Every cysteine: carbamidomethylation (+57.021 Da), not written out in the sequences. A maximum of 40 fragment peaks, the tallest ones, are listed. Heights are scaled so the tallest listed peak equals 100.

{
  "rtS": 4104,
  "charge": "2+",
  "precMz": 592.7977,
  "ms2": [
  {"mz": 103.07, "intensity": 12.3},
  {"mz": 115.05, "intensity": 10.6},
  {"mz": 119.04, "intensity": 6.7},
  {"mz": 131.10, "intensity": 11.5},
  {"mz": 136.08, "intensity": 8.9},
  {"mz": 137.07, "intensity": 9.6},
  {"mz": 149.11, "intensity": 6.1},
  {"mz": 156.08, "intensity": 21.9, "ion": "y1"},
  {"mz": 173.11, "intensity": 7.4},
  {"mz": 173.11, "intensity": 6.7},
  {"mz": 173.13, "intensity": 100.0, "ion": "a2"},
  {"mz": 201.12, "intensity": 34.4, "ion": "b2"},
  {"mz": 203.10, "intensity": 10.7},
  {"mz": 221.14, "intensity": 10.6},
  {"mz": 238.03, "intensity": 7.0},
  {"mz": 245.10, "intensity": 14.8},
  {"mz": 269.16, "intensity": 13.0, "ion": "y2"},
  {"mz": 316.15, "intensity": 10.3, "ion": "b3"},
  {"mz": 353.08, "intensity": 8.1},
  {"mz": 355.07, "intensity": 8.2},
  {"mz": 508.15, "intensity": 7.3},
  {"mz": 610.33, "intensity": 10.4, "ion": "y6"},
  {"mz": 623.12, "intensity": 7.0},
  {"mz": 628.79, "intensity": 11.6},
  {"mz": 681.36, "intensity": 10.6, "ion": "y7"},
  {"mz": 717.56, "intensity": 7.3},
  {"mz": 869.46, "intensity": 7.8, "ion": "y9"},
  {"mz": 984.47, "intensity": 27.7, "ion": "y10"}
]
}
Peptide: TVDSTAGQGVLH (confidence 99%)
Chemical formula: C49H81N15O19
Calculated monoisotopic mass: 1183.5833 Da
Cleavage: one end was not made by the enzyme
Order not fixed by the main ion series: T1-V2, S4-T5, G7-V10

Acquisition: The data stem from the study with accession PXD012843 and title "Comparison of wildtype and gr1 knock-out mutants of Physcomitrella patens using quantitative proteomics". Source species: Physcomitrium patens. Proteolysis: trypsin. MS/MS on Q Exactive, fragmentation by HCD.